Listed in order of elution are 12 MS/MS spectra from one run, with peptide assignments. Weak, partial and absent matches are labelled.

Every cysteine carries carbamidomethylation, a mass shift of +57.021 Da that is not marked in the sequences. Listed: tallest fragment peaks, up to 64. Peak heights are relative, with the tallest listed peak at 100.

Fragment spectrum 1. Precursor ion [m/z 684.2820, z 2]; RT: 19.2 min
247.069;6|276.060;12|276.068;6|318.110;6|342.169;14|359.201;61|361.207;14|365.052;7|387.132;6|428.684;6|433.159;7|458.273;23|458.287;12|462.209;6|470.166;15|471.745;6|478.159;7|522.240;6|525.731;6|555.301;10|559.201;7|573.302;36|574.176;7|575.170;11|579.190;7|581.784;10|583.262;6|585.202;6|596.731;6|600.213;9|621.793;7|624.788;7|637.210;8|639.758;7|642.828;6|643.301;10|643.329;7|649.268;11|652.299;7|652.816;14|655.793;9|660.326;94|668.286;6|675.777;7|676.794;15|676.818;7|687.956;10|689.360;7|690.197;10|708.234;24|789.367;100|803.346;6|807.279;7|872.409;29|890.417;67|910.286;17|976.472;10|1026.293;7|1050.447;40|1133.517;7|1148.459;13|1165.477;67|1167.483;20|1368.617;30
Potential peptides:
1. AMDCTESDVPSR (0.99)
Bond coverage: 8 of 11; Order taken from the database: A1-M2, P10-R12
Annotation:
m/z 359.201: y3+
m/z 458.273: y4+
m/z 573.302: y5+
m/z 660.326: y6+
m/z 789.367: y7+
m/z 890.417: y8+
m/z 1050.447: y9+
m/z 525.731: y9++
m/z 1165.477: y10+
m/z 318.110: b3+
m/z 579.190: b5+
m/z 708.234: b6+
m/z 910.286: b8+
m/z 643.301: y6-NH3+
m/z 872.409: y8-H2O+
m/z 1148.459: y10-NH3+
m/z 639.758: y11-H2O++
m/z 675.777: precursor-NH3++
m/z 478.159: int(CTES)

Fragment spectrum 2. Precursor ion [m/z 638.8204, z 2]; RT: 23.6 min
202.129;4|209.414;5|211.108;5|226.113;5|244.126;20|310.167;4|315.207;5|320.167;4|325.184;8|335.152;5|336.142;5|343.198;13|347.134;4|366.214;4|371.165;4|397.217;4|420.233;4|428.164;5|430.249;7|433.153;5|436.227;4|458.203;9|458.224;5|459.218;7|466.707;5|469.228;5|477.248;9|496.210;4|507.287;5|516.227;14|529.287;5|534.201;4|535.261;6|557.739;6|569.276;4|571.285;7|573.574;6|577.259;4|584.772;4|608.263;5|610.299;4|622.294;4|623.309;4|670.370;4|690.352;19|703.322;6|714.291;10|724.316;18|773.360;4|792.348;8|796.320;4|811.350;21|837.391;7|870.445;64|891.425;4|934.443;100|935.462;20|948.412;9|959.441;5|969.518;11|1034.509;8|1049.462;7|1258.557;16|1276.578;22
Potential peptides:
1. DKVPM[Oxidation]NVLCGK (0.99)
Bond coverage: 5 of 10; Order taken from the database: D1-K2, N6-V7, L8-K11
Annotation:
m/z 477.248: y4+
m/z 690.352: y6+
m/z 837.391: y7+
m/z 934.443: y8+
m/z 244.126: b2+
m/z 343.198: b3+
m/z 347.134: y3-NH3+
m/z 870.445: y8-CH4SO+
m/z 459.218: y8-NH3++
m/z 969.518: y9-CH4SO+
m/z 325.184: b3-H2O+
m/z 569.276: b5-H2O+
m/z 315.207: a3+
m/z 458.203: int(VPM[Oxidation]N)
m/z 571.285: int(PM[Oxidation]NVL)

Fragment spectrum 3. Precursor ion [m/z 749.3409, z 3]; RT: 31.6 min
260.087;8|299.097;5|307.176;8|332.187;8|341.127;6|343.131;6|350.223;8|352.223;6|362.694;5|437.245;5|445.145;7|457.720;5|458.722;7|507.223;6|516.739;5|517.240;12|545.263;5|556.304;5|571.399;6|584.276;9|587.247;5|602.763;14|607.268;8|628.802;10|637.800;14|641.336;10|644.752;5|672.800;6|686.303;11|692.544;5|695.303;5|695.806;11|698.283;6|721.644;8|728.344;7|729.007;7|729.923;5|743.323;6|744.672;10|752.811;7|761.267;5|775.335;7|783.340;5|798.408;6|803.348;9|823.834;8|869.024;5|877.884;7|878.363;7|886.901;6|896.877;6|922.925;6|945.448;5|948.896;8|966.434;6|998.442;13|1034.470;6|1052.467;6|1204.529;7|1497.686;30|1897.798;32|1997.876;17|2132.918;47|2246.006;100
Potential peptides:
1. LHVSGFTDGGAGDSM[Oxidation]TIHDGQK (0.99)
Bond coverage: 15 of 21; Order taken from the database: G5-F6, G10-A11, G12-D13, H18-D19, G20-K22
Annotation:
m/z 332.187: y3+
m/z 584.276: y5+
m/z 798.408: y7+
m/z 945.448: y8+
m/z 516.739: y9++
m/z 1204.529: y11+
m/z 602.763: y11++
m/z 695.303: y14++
m/z 752.811: y15++
m/z 803.348: y16++
m/z 948.896: y19++
m/z 998.442: y20++
m/z 2132.918: y21+
m/z 350.223: b3+
m/z 437.245: b4+
m/z 641.336: b6+
m/z 457.720: b9++
m/z 775.335: b16++
m/z 686.303: y14-H2O++
m/z 896.877: y18-NH3++
m/z 966.434: y20-CH4SO++
m/z 362.694: b7-H2O++
m/z 2246.006: precursor+
m/z 260.087: int(GDS)

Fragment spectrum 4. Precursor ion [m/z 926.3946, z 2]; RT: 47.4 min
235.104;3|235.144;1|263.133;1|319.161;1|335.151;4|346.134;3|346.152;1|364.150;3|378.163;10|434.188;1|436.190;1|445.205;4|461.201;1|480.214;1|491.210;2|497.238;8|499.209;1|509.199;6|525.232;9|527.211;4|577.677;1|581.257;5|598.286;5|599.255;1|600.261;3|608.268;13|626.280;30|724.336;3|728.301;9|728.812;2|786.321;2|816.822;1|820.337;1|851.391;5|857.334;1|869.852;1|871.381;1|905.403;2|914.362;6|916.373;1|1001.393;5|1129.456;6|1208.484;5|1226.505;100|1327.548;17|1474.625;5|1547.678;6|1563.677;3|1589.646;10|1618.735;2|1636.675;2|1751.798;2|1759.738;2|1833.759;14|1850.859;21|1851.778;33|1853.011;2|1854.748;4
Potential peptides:
1. YVDFTPQSGEEYTCR (0.99)
Bond coverage: 12 of 14; Order taken from the database: Y1-V2, C14-R15
Annotation:
m/z 335.151: y2+
m/z 436.190: y3+
m/z 599.255: y4+
m/z 728.301: y5+
m/z 857.334: y6+
m/z 914.362: y7+
m/z 1001.393: y8+
m/z 1129.456: y9+
m/z 1226.505: y10+
m/z 1327.548: y11+
m/z 1474.625: y12+
m/z 1589.646: y13+
m/z 378.163: b3+
m/z 525.232: b4+
m/z 626.280: b5+
m/z 851.391: b7+
m/z 1208.484: y10-H2O+
m/z 728.812: y12-H2O++
m/z 786.321: y13-H2O++
m/z 608.268: b5-H2O+
m/z 235.144: a2+
m/z 497.238: a4+
m/z 598.286: a5+
m/z 1851.778: precursor+
m/z 364.150: int(DFT)
m/z 461.201: int(DFTP)
m/z 499.209: int(PQSGE)

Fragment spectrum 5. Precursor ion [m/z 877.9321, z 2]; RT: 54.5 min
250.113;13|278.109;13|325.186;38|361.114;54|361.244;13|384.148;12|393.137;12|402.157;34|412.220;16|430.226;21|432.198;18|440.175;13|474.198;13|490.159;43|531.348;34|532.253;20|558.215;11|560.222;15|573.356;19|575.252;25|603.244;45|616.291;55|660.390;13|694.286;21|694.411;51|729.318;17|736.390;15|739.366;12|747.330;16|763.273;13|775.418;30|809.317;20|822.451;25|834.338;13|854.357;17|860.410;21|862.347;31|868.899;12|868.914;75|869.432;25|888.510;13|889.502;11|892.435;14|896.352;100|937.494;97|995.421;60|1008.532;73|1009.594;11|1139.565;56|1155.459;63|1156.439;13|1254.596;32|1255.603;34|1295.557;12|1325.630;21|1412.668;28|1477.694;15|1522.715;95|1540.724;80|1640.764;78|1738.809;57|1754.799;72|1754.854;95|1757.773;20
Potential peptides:
1. LTQSADMANEYAVTLK (0.99)
Bond coverage: 11 of 15; Order taken from the database: L1-T2, N9-E10, T14-K16
Annotation:
m/z 361.244: y3+
m/z 531.348: y5+
m/z 694.411: y6+
m/z 937.494: y8+
m/z 1008.532: y9+
m/z 1139.565: y10+
m/z 1254.596: y11+
m/z 1325.630: y12+
m/z 1412.668: y13+
m/z 1540.724: y14+
m/z 430.226: b4+
m/z 616.291: b6+
m/z 747.330: b7+
m/z 1295.557: b12+
m/z 1522.715: y14-H2O+
m/z 325.186: b3-H2O+
m/z 412.220: b4-H2O+
m/z 729.318: b7-H2O+
m/z 1754.854: precursor+
m/z 402.157: int(QSAD)
m/z 1255.603: y11+ isotope
Probably mixed in: NYDSGDSQLDSAELLK [z=2] - b3+ 393.137, y5+ 573.356, y6+ 660.390, y7+ 775.418, y14+ 1477.694, y15+ 1640.764

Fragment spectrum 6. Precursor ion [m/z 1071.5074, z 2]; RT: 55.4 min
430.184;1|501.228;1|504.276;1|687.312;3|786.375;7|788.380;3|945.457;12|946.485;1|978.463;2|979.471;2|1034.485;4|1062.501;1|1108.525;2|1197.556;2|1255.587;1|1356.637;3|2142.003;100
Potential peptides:
1. ADKDAWVTFYPTQDQQTK (0.90)
Bond coverage: 8 of 17; Order taken from the database: A1-D2, K3-A5, P11-D14, Q15-K18
Annotation:
m/z 504.276: y4+
m/z 945.457: y8+
m/z 1108.525: y9+
m/z 1255.587: y10+
m/z 1356.637: y11+
m/z 978.463: y16++
m/z 501.228: b5+
m/z 687.312: b6+
m/z 786.375: b7+
m/z 1034.485: b9+
m/z 1197.556: b10+
m/z 1062.501: precursor-H2O++
m/z 2142.003: precursor+

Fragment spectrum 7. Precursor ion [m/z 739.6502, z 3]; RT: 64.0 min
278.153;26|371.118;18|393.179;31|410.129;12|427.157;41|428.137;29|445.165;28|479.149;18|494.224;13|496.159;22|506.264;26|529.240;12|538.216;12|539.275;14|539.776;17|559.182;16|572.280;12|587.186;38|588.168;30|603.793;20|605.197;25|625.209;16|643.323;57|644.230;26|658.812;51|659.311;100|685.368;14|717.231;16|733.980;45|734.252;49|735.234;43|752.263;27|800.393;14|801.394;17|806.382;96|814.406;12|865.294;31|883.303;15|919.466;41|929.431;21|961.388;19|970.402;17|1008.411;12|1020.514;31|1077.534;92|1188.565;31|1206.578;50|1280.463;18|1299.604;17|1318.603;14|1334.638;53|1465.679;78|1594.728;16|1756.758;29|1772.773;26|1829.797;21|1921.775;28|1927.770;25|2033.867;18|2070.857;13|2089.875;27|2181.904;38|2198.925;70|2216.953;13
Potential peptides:
1. QGSDGCFMQEGTLYHIDMK (0.99)
Bond coverage: 14 of 18; Order taken from the database: Q1-D4, M18-K19
Annotation:
m/z 278.153: y2+
m/z 393.179: y3+
m/z 506.264: y4+
m/z 643.323: y5+
m/z 806.382: y6+
m/z 919.466: y7+
m/z 1020.514: y8+
m/z 1077.534: y9+
m/z 539.275: y9++
m/z 1206.578: y10+
m/z 603.793: y10++
m/z 1334.638: y11+
m/z 1465.679: y12+
m/z 1772.773: y14+
m/z 1829.797: y15+
m/z 445.165: b5+
m/z 605.197: b6+
m/z 752.263: b7+
m/z 883.303: b8+
m/z 970.402: b17++
m/z 1188.565: y10-H2O+
m/z 658.812: y11-H2O++
m/z 659.311: y11-NH3++
m/z 1594.728: y13-H2O+
m/z 371.118: b4-NH3+
m/z 427.157: b5-H2O+
m/z 428.137: b5-NH3+
m/z 587.186: b6-H2O+
m/z 588.168: b6-NH3+
m/z 734.252: b7-H2O+
m/z 735.234: b7-NH3+
m/z 865.294: b8-H2O+
m/z 1280.463: b12-H2O+
m/z 1921.775: b17-H2O+
m/z 961.388: b17-H2O++
m/z 733.980: precursor-NH3+++
m/z 529.240: int(YHID)
m/z 539.776: y9++ isotope

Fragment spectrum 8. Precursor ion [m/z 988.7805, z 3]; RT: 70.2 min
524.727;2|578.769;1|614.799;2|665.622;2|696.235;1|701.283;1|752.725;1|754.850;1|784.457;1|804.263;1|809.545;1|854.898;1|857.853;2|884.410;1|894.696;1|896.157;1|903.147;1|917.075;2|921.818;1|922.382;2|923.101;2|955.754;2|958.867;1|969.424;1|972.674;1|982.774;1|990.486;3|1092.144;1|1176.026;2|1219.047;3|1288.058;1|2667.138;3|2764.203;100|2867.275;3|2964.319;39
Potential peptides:
1. VTPGSSSDFSLRPFNDPYSSCLCASGR (0.60)
Annotation:
m/z 2667.138: y24+
m/z 2764.203: y25+
m/z 955.754: y26+++
m/z 1288.058: b23++
m/z 982.774: precursor-H2O+++
m/z 2964.319: precursor+

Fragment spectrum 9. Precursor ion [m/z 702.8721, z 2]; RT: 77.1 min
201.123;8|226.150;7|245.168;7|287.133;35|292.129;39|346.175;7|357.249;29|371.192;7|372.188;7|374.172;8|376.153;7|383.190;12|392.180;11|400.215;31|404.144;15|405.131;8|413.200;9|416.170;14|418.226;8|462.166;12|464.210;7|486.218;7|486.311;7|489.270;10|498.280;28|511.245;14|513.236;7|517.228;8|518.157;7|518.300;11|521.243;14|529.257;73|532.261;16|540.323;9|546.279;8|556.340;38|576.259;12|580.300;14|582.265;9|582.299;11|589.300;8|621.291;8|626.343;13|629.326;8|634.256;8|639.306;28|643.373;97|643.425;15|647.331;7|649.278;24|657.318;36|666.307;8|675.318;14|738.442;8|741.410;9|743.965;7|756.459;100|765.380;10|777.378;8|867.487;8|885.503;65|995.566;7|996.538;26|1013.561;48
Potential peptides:
1. DLYQELSAQIPK (0.99)
Bond coverage: 6 of 11; Order taken from the database: D1-Y3, A8-Q9, I10-K12
Annotation:
m/z 357.249: y3+
m/z 556.340: y5+
m/z 643.373: y6+
m/z 756.459: y7+
m/z 885.503: y8+
m/z 1013.561: y9+
m/z 392.180: b3+
m/z 649.278: b5+
m/z 626.343: y6-NH3+
m/z 738.442: y7-H2O+
m/z 867.487: y8-H2O+
m/z 996.538: y9-NH3+
m/z 498.280: y9-H2O++
m/z 580.300: y10-NH3++
m/z 374.172: b3-H2O+
m/z 201.123: a2+
m/z 287.133: int(SAQ)
m/z 292.129: int(YQ)
m/z 371.192: int(QEL)
m/z 400.215: int(LSAQ)

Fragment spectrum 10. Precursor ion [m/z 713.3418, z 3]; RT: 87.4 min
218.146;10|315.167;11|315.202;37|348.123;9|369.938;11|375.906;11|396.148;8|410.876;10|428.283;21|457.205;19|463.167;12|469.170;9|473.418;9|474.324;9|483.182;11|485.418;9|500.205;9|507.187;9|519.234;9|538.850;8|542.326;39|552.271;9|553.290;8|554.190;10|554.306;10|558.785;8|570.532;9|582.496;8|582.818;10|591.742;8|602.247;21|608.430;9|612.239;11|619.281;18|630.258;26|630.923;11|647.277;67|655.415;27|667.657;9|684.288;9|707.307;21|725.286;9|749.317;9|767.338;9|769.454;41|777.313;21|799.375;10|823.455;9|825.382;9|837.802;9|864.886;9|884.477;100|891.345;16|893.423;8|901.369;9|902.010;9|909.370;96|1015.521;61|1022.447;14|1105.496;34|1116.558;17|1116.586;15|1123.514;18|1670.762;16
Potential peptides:
1. SPNSNFFDITMDNLNLPAK (0.99)
Bond coverage: 12 of 18; Order taken from the database: S1-N5, F7-D8, A18-K19
Annotation:
m/z 218.146: y2+
m/z 315.202: y3+
m/z 428.283: y4+
m/z 542.326: y5+
m/z 655.415: y6+
m/z 769.454: y7+
m/z 884.477: y8+
m/z 1015.521: y9+
m/z 1116.558: y10+
m/z 558.785: y10++
m/z 500.205: b5+
m/z 647.277: b6+
m/z 909.370: b8+
m/z 1022.447: b9+
m/z 1123.514: b10+
m/z 483.182: b5-NH3+
m/z 630.258: b6-NH3+
m/z 777.313: b7-NH3+
m/z 891.345: b8-H2O+
m/z 1105.496: b10-H2O+
m/z 619.281: a6+
m/z 707.307: int(PNSNFF)

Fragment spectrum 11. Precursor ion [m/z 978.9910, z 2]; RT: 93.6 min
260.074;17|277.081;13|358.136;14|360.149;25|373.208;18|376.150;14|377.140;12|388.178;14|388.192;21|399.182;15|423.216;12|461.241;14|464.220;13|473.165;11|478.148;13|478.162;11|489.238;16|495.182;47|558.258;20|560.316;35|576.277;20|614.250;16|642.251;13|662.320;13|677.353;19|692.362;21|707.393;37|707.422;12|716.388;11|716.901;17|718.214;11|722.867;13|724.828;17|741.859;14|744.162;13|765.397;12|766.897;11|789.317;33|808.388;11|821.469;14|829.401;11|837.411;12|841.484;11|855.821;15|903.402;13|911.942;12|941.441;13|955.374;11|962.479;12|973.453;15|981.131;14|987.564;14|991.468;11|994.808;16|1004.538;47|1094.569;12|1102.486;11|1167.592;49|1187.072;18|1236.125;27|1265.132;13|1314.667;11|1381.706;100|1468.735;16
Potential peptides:
1. EM[Oxidation]VLSPTESFIFWINK (0.90)
Bond coverage: 7 of 15; Order taken from the database: E1-M2, P6-E8, S9-I11, W13-K16
Annotation:
m/z 560.316: y4+
m/z 707.393: y5+
m/z 1381.706: y11+
m/z 1468.735: y12+
m/z 277.081: b2+
m/z 376.150: b3+
m/z 489.238: b4+
m/z 576.277: b5+
m/z 903.402: b8+
m/z 358.136: b3-H2O+
m/z 558.258: b5-H2O+
m/z 461.241: a4+

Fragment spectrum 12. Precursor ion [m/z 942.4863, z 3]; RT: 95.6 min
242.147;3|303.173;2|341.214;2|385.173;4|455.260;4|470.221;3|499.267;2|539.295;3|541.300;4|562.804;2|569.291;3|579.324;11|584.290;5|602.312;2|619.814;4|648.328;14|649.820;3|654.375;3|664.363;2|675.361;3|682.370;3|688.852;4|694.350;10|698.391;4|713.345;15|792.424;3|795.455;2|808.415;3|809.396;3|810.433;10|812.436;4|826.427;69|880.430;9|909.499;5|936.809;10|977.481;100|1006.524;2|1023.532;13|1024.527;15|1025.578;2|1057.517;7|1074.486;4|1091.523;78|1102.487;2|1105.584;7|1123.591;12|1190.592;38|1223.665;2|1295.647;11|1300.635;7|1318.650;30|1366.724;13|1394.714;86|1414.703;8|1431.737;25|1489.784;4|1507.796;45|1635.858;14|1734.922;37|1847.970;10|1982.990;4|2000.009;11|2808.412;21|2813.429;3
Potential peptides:
1. APSELSQLPTVDGVIQVNPWDYLQR (0.95)
Bond coverage: 14 of 24; Order taken from the database: A1-E4, L5-Q7, P9-T10, D12-G13, Y22-R25
Annotation:
m/z 579.324: y4+
m/z 694.350: y5+
m/z 880.430: y6+
m/z 977.481: y7+
m/z 1091.523: y8+
m/z 1190.592: y9+
m/z 1318.650: y10+
m/z 1431.737: y11+
m/z 2000.009: y17+
m/z 385.173: b4+
m/z 713.345: b7+
m/z 826.427: b8+
m/z 1024.527: b10+
m/z 1123.591: b11+
m/z 1295.647: b13+
m/z 1394.714: b14+
m/z 1507.796: b15+
m/z 1635.858: b16+
m/z 1734.922: b17+
m/z 1300.635: y10-H2O+
m/z 1414.703: y11-NH3+
m/z 1982.990: y17-NH3+
m/z 808.415: b8-H2O+
m/z 809.396: b8-NH3+
m/z 1006.524: b10-H2O+
m/z 1105.584: b11-H2O+
m/z 1489.784: b15-H2O+
m/z 1366.724: a14+
m/z 936.809: precursor-NH3+++
m/z 242.147: int(QL)
m/z 455.260: int(IQVN)
m/z 470.221: int(PTVDG)
m/z 569.291: int(PTVDGV)

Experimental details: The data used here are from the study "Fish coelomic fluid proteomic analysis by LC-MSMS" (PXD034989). Digestion was done with trypsin. The mass spectrometer used for acquisition was timsTOF Pro.